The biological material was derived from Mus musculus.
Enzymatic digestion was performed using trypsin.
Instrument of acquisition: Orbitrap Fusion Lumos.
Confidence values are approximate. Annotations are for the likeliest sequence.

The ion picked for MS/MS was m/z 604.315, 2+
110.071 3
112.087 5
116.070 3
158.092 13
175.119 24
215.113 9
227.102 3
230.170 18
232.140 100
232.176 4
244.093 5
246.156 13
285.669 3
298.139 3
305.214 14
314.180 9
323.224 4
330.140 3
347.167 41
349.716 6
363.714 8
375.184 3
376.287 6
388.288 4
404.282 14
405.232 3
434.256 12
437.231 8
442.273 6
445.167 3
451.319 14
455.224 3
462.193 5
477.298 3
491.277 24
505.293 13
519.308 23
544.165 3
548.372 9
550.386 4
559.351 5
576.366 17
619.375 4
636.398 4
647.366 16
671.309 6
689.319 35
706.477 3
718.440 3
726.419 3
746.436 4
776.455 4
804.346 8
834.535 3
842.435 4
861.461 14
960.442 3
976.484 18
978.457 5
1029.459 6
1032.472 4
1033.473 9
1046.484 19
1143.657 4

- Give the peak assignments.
  175.12 is y1+ +R | 232.14 is y2+ +G | 347.17 is y3+ +D | 462.19 is y4+ +D | 689.32 is y6+ +QV | 804.35 is y7+ +D | 404.28 is b1+ +(+304.21)-V | 519.31 is b2+ +D | 647.37 is b3+ +Q | 746.44 is b4+ +V | 861.46 is b5+ +D | 976.48 is b6+ +D | 158.09 is y1-NH3+ | 215.11 is y2-NH3+ | 330.14 is y3-NH3+ | 445.17 is y4-NH3+ | 671.31 is y6-H2O+ | 376.29 is a1+ | 619.38 is a3+ | 718.44 is a4+ | 244.09 is internal DQ | 112.09 is immonium R-NH3 | 305.21 is cleaved tag

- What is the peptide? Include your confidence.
  (+304.21)-VDQVDDGR
Probability: 99%
Competing matches: none

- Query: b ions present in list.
  b1, b2, b3, b4, b5 and b6.